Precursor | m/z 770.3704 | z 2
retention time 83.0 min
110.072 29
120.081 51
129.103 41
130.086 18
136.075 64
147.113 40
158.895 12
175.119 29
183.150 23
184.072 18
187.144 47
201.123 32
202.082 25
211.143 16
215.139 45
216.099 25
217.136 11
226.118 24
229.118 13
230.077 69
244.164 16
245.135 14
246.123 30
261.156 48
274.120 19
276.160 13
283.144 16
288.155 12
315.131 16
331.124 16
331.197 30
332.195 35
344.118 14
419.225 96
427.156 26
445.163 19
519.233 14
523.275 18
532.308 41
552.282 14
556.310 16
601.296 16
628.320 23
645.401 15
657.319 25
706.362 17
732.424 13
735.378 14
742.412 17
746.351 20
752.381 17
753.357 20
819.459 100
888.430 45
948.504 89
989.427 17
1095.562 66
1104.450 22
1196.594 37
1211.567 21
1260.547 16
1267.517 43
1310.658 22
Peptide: NDNTFESSLLSANK
Chance of being right: 99%
Also possible: none in contention
Modified residues: none
Formula: C64H102N18O26
Calculated monoisotopic mass: 1538.7213 Da
Error: +3.2 ppm
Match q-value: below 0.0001
Order not shown by the fragments: N1-D2
Identified fragments: y1 147.113; y2 261.156; y3 332.195; y4 419.225; y5 532.308; y6 645.401; y7 732.424; y8 819.459; y9 948.504; y10 1095.562; y11 1196.594; y12 1310.658; b2 230.077; b3 344.118; b4 445.163; y1-H2O 129.103; y1-NH3 130.086; b4-H2O 427.156; a2 202.082; int(SL) 201.123; int(NT) 216.099; int(SSL) 288.155; int(DNT) 331.124; immonium F 120.081

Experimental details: Proteins were proteolysed with trypsin. Acquired with HCD fragmentation.